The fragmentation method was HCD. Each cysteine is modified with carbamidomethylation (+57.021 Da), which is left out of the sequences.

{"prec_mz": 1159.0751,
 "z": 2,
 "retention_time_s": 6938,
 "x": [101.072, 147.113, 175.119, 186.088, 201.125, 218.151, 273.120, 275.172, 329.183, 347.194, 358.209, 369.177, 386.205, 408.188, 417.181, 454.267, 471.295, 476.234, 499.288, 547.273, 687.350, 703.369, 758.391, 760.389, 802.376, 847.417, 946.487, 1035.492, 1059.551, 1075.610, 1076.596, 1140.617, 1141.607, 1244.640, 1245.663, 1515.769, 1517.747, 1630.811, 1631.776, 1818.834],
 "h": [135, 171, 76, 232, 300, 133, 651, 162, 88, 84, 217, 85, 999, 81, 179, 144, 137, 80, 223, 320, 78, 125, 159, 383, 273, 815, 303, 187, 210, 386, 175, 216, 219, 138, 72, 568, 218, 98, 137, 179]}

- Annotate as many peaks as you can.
  147.11 y1
218.15 y2
347.19 y3
476.23 y4
547.27 y5
703.37 y7
760.39 y8
847.42 y9
946.49 y10
1244.64 y13
1515.77 y16
758.39 y16(2+)
1630.81 y17
1818.83 y19
201.13 b2
386.21 b4
499.29 b5
687.35 b7
802.38 b8
329.18 y3-H2O
369.18 b4-NH3
358.21 a4
471.30 a5
186.09 int. GQ
273.12 int. SGQ
417.18 int. IGMD
101.07 Q immonium

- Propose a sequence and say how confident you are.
  ISGQIGMDPSSGQLVSGGVAEEAK (very strong)

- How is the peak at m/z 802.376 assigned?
  At m/z 802.376 the ion is b8, which denotes the first 8 residues (ISGQIGMD), charge 1+.

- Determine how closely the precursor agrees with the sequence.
  With a calculated m/z of 1159.0706, the error comes to +3.8 ppm.

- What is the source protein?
  2-iminobutanoate/2-iminopropanoate deaminase (RIDA, P52758), residues 33 to 56.

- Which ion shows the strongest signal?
  At m/z 386.205: b4, corresponding to the first 4 residues (ISGQ), charge 1+.